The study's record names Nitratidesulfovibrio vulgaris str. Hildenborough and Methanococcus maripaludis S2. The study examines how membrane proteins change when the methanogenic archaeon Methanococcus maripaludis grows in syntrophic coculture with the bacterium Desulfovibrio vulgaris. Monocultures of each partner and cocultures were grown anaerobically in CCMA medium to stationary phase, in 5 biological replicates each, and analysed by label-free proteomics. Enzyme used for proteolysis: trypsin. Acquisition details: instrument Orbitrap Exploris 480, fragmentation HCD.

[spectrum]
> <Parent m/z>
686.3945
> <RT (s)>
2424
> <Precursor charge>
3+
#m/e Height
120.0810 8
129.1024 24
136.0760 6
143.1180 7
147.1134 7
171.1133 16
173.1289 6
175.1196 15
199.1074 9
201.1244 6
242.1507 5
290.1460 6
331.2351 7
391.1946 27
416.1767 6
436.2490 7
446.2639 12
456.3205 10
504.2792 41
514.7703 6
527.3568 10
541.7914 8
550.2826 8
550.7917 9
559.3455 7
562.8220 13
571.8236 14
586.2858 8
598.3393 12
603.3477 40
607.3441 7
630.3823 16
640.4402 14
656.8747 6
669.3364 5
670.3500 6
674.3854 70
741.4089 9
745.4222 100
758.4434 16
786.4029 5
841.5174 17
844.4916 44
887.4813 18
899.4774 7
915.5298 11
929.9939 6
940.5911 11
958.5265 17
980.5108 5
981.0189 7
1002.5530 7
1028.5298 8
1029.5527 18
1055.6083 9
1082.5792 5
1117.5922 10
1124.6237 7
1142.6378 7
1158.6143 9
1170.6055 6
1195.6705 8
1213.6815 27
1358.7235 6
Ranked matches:
- KTIIALSGGVDSAVAAVLTDR - 99%
Molecular formula: C89H157N25O30
Calculated monoisotopic mass: 2056.1528 Da
Error: +4.3 ppm
Cleavages seen: 15 of 20
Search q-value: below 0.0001
Protein: GMP synthase [glutamine-hydrolyzing] subunit B (guaAB, Q6LYU3)
Position in protein: 23-43
Protein's organism: Methanococcus maripaludis
Labelled peaks:
- y1, 175.1196
- y2, 290.1460
- y3, 391.1946
- y4, 504.2792
- y5, 603.3477
- y6, 674.3854
- y7, 745.4222
- y8, 844.4916
- y9, 915.5298
- y10, 1002.5530
- y11, 1117.5922
- b4, 456.3205
- b5, 527.3568
- b6, 640.4402
- b9, 841.5174
- b10, 940.5911
- b11, 1055.6083
- b12, 1142.6378
- b12++, 571.8236
- b13, 1213.6815
- b13++, 607.3441
- b14++, 656.8747
- b12-H2O, 1124.6237
- b12-H2O++, 562.8220
- b13-H2O, 1195.6705
- b13-H2O++, 598.3393
- int. AV-CO, 143.1180
- int. AV, 171.1133
- int. LS-CO, 173.1289
- int. LS, 201.1244
- int. AVA, 242.1507